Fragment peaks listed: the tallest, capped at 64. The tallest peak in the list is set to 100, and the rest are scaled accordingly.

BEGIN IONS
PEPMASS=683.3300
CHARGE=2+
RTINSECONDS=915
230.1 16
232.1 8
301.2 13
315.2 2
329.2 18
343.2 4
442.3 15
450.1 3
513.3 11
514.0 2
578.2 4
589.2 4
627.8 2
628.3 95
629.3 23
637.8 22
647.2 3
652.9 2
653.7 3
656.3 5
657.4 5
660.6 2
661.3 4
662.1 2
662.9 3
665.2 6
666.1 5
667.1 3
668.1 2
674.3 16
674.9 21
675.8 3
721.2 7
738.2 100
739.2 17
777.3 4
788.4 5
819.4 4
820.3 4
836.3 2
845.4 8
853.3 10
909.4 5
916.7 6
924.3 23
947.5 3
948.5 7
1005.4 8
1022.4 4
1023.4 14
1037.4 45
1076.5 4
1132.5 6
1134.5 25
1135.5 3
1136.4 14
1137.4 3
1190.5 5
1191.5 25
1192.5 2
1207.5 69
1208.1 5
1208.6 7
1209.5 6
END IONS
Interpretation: (tmt)-VIADC(cam)GC(cam)EGR (99%)
Cleavages seen: 9 of 9; Order not fixed by the main ion series: none
Assignments: y2 at 232.1, a1 at 301.2, b1 at 329.2, y3-18 at 343.2, b2 at 442.3, b3 at 513.3, y5 at 578.2, b4 at 628.3, b4 13C at 629.3, precursor-18^2 at 674.3, y6-17 at 721.2, y6 at 738.2, y6 13C at 739.2, b5 at 788.4, y7-17 at 836.3, b6 at 845.4, y7 at 853.3, y8 at 924.3, b7 at 1005.4, y9 at 1037.4, b8 at 1134.5, b8 13C at 1135.5, b9 at 1191.5, b9 13C at 1192.5

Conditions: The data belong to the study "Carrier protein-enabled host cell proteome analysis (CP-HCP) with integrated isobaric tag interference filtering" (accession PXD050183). Taxonomy: Escherichia coli. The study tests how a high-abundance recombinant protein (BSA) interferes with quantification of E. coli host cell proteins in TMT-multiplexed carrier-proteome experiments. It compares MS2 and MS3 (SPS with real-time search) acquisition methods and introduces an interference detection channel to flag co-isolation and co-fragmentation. The sample: strain: DH5-alpha; material: cell lysate digest; medium: LB broth. The proteins had been digested by trypsin. Instrument = Orbitrap Fusion; fragmentation = CID. Fragments were measured at unit resolution, so match them within 0.5 m/z.